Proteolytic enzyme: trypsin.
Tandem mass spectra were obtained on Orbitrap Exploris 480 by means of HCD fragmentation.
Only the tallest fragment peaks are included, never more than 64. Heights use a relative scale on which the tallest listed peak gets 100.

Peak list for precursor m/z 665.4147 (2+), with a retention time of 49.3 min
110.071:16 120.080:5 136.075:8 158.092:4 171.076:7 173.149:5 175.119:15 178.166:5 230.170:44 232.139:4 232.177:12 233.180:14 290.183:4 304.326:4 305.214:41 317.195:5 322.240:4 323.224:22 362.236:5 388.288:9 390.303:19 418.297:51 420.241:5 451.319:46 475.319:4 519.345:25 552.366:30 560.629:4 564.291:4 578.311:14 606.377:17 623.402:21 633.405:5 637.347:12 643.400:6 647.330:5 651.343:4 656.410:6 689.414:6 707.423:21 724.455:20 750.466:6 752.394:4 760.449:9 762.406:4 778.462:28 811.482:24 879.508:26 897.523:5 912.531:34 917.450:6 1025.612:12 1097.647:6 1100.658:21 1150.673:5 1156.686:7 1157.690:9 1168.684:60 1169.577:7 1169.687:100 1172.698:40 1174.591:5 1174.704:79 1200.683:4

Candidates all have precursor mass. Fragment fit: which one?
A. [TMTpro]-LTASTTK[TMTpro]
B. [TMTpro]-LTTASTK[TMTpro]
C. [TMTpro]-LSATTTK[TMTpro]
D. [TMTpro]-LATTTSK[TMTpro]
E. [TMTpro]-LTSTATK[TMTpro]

Candidate E. Ion matches (b and y): 8 for A, 8 for B, 6 for C, 4 for D and 12 for E.

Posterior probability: 99%
Peak annotations: 451.319 (y1) | 552.366 (y2) | 623.402 (y3) | 724.455 (y4) | 811.482 (y5) | 912.531 (y6) | 418.297 (b1) | 519.345 (b2) | 606.377 (b3) | 707.423 (b4) | 778.462 (b5) | 879.508 (b6) | 689.414 (b4-H2O) | 760.449 (b5-H2O) | 390.303 (a1) | 750.466 (a5) | 656.410 (precursor-H2O++) | 305.214 (whole tag)